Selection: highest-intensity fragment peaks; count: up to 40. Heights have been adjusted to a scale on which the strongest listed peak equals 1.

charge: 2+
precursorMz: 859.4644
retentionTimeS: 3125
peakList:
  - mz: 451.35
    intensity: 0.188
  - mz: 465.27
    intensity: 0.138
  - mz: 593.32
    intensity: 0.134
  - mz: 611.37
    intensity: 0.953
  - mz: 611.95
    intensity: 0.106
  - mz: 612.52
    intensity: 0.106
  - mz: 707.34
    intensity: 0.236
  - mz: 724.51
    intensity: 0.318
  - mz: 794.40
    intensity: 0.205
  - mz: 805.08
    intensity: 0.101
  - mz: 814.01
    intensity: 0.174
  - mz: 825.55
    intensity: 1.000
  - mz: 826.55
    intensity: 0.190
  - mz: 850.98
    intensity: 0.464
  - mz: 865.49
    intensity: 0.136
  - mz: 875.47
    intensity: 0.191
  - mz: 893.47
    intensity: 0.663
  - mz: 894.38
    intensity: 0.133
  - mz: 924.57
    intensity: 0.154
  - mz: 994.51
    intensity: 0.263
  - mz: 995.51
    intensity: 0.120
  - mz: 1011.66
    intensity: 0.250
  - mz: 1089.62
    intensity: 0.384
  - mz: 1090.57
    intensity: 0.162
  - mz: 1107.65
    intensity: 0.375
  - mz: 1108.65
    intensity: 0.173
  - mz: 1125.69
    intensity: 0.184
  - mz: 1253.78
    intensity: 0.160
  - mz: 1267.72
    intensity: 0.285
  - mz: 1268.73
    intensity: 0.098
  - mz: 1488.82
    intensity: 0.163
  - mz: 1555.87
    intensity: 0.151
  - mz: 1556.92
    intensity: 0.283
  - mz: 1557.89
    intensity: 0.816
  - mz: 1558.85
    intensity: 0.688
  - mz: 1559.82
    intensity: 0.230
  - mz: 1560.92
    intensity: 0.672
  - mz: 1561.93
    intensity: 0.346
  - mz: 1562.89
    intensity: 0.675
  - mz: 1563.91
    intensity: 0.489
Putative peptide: (tmtpro)-C(cam)QNSVTIC(cam)K(tmtpro)
Probability: 99%
Runners-up: none found
Modified residues: a TMTpro tag on the N-terminus, carbamidomethylation on C1, carbamidomethylation on C8 and a TMTpro tag on K9; Error: -0.3 ppm; Share of listed intensity explained: 54%; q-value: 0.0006; Precursor neutral mass: 1716.914 Da
Peak labels:
451.35 → y1
465.27 → b1
593.32 → b2
611.37 → y2
707.34 → b3
724.51 → y3
794.40 → b4
825.55 → y4
826.55 → y4 13C
865.49 → a5
875.47 → b5-H2O
893.47 → b5
894.38 → b5 13C
924.57 → y5
994.51 → b6
995.51 → b6 13C
1011.66 → y6
1089.62 → b7-H2O
1107.65 → b7
1125.69 → y7
1253.78 → y8
1267.72 → b8
1268.73 → b8 13C

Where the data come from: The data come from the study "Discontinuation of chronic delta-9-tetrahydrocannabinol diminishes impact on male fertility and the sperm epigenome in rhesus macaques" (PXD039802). The material is from Macaca mulatta. The sample: run type: fraction series; material: seminal fluid; mixed conditions: pre-THC, moderate THC, heavy THC and post-discontinuation samples plus pooled reference. Protease used: trypsin. For these measurements the instrument was Orbitrap Fusion. Fragment masses are of low resolution, good to about 0.5 m/z.